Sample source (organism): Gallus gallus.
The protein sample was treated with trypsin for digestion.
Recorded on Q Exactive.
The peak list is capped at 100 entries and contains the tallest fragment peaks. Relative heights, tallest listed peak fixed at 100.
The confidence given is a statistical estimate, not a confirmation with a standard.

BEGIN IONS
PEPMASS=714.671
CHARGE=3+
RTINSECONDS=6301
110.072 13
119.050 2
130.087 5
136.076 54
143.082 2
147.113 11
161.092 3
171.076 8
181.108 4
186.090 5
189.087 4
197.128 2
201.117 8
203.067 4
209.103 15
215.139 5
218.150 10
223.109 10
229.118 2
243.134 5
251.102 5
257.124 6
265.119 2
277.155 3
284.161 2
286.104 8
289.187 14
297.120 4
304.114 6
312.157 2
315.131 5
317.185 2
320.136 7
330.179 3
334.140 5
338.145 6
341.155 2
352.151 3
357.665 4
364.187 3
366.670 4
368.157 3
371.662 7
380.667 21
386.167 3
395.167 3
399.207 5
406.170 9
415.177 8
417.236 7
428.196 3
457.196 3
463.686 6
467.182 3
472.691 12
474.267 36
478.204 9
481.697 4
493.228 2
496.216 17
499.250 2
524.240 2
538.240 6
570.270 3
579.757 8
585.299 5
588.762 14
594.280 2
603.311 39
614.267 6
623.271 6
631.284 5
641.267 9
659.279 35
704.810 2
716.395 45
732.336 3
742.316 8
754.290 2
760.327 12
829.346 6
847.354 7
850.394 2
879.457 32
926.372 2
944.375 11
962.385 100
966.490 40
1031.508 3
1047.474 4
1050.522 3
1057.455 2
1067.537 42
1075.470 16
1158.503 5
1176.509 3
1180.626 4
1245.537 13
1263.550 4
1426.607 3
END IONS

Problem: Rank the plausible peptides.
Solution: HAEGTYTSDITSYLEGQAAK
Estimated confidence: secure

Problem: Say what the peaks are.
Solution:
962.385 b9
136.076 immonium Y
716.395 y7
1067.537 y10
966.490 y9
603.311 y6
474.267 y5
659.279 b6
879.457 y8
380.667 b7++
496.216 b5
1075.470 b10
209.103 b2
588.762 b11++
289.187 y3
110.072 immonium H
1245.537 b12-H2O
472.691 b9-H2O++
760.327 b7
147.113 y1
944.375 b9-H2O
218.150 y2
223.109 internal SY-CO
641.267 b6-H2O
478.204 b5-H2O
579.757 b11-H2O++
415.177 b8-H2O++
171.076 internal TS-H2O
742.316 b7-H2O
286.104 internal TSD-H2O
371.662 b7-H2O++
320.136 b3-H2O
847.354 b8
829.346 b8-H2O
338.145 b3
538.240 b10++
257.124 internal GQA
623.271 b12-H2O++
304.114 internal TSD
130.087 y1-NH3
334.140 internal YTS-H2O
215.139 internal IT
251.102 internal SY
585.299 y6-H2O
1158.503 b11-H2O
315.131 internal EGQ
631.284 a6
243.134 internal LE
1263.550 b12
297.120 internal EGQ-H2O
1047.474 a10
1180.626 y11
203.067 internal SD
181.108 a2
481.697 b9++
189.087 internal TS
1426.607 b13
161.092 internal TS-CO
277.155 internal YL
386.167 internal EGQA
395.167 b4
352.151 internal YTS
732.336 a7
364.187 internal SYL
1176.509 b11
143.082 internal AA
265.119 internal TY
1057.455 b10-H2O
197.128 internal IT-H2O
704.810 b13-H2O++
493.228 internal SYLE
229.118 internal DI